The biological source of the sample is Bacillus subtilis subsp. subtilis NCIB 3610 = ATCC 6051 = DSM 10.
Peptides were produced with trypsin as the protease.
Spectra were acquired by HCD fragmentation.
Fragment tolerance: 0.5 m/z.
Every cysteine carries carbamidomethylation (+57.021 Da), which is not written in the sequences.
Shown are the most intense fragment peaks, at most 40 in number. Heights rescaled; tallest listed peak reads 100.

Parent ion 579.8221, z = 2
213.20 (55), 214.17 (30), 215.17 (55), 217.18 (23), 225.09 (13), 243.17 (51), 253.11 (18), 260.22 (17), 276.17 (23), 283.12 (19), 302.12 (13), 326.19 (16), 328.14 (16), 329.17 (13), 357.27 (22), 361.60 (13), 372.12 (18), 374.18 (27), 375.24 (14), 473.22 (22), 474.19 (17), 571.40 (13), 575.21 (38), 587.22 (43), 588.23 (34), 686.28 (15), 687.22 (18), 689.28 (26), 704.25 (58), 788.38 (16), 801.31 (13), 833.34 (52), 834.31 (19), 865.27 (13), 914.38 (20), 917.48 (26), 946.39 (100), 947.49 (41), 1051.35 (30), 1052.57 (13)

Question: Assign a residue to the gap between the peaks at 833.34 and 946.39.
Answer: Delta = 113.05; match: leucine or isoleucine (L/I) (residue mass 113.08).

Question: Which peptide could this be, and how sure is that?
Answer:
1) LVLEEGLETR: 0.99

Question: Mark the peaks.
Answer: 213.20 b(2); 276.17 y(2); 326.19 b(3); 575.21 y(5); 686.28 y(6)-18; 687.22 y(6)-17; 704.25 y(6); 833.34 y(7); 834.31 y(7) iso1; 946.39 y(8); 947.49 y(8) iso1